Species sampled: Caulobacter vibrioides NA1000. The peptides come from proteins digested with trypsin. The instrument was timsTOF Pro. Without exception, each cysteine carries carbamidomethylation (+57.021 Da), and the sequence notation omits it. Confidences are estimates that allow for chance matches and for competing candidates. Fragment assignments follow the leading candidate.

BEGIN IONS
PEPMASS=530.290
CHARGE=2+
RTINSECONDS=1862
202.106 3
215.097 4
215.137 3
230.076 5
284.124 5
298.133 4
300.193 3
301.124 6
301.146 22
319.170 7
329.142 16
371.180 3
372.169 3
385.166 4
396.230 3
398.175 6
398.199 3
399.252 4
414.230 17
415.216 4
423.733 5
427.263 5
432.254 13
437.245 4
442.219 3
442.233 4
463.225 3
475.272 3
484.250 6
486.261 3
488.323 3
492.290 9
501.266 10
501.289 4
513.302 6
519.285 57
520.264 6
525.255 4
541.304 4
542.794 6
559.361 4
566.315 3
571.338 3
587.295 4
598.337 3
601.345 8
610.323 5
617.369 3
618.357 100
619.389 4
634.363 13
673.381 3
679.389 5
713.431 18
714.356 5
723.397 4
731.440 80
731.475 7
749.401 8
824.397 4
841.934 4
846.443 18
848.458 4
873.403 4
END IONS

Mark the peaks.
{"y3 +GSR": 319.170, "y4 +L": 432.254, "y5 +S": 519.285, "y6 +V": 618.357, "y7 +L": 731.440, "b3 +GGD": 230.076, "b4 +V": 329.142, "b5 +L": 442.233, "b6 +V": 541.304, "y5-H2O": 501.266, "y7-H2O": 713.431, "b7-H2O": 610.323, "b8-H2O": 723.397, "a5": 414.230, "a6": 513.302}

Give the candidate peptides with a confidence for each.
GGDVLVSLGSR, 0.99

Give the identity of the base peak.
The ion y6 accounts for m/z 618.357: the last 6 residues (VSLGSR), charge 1+.

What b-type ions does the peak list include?
b3, b4, b5 and b6.

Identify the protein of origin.
DNA-directed RNA polymerase subunit beta' (rpoC, Q9AAU1), residues 824 to 834.